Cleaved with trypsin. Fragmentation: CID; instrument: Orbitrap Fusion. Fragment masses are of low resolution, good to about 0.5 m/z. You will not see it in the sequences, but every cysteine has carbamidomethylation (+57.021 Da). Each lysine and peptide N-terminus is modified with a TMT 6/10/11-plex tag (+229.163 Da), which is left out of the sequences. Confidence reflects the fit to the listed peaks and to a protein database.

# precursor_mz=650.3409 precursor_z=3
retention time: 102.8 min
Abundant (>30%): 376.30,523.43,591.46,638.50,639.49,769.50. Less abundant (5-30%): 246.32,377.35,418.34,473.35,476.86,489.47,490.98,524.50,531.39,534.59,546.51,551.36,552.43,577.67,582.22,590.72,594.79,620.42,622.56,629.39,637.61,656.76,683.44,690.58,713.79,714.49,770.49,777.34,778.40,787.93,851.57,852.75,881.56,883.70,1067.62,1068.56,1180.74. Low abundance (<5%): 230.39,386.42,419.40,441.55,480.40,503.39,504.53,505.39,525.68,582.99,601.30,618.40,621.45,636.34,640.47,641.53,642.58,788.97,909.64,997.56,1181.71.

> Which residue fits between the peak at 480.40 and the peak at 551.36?
The gap amounts to 70.96; the matching residue is alanine (A) at residue mass 71.04.

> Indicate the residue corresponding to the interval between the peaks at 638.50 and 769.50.
The separation is 131.00, consistent with methionine (M) at residue mass 131.04.

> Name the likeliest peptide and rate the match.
{"YSAVSNTDLMDFK": "99%"}

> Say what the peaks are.
mz,ion
376.30,y1+
377.35,y1+ isotope
476.86,b7++
480.40,b2+
505.39,y2-H2O+
523.43,y2+
524.50,y2+ isotope
534.59,b8++
551.36,b3+
552.43,b3+ isotope
590.72,b9++
620.42,y3-H2O+
638.50,y3+
639.49,y3+ isotope
656.76,b10++
769.50,y4+
770.49,y4+ isotope
851.57,b6+
997.56,y6+
1067.62,b8+
1180.74,b9+
1181.71,b9+ isotope

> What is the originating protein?
Natriuretic peptides A (Nppa, P05125), residues 28 to 40.